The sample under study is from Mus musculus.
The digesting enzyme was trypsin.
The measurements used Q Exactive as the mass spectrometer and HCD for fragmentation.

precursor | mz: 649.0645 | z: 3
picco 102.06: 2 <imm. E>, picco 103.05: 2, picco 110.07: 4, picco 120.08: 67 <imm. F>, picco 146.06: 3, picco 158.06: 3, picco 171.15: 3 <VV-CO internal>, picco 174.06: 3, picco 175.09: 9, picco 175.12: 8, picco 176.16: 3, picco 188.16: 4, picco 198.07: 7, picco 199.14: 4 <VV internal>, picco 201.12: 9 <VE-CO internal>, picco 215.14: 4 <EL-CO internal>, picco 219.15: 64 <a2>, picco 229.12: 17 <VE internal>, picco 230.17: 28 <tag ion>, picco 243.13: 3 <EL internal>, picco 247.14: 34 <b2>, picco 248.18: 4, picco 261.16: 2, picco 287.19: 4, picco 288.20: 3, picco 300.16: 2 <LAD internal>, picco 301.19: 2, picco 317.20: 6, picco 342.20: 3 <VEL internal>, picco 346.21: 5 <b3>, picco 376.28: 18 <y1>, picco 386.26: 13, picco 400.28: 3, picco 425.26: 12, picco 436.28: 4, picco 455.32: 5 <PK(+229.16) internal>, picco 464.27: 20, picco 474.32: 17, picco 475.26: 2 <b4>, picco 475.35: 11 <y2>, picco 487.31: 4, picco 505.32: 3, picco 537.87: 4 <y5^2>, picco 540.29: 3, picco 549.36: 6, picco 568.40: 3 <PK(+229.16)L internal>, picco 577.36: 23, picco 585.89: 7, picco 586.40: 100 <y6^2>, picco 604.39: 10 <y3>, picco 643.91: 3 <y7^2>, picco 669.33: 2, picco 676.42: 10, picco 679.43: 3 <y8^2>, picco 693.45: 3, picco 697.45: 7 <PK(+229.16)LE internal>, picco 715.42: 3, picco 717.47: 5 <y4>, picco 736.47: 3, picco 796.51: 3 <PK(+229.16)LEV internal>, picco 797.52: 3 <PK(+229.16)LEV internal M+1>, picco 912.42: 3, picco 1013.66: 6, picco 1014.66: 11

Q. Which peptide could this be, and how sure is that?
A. FVVELADPK(+229.16)LEVK(+229.16)
Confidence in the match: very strong, 99%
Competing matches: none

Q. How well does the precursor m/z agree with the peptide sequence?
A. Error in ppm: +0.8 (calculated m/z 649.0640).

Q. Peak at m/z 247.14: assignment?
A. m/z 247.14 = b2; the first 2 residues (FV), charge 1+.

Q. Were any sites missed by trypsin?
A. 1, on the C-terminal side of K9.

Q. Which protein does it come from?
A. Myosin-binding protein C, slow-type (Mybpc1, A0A571BEN1), residues 259 to 271.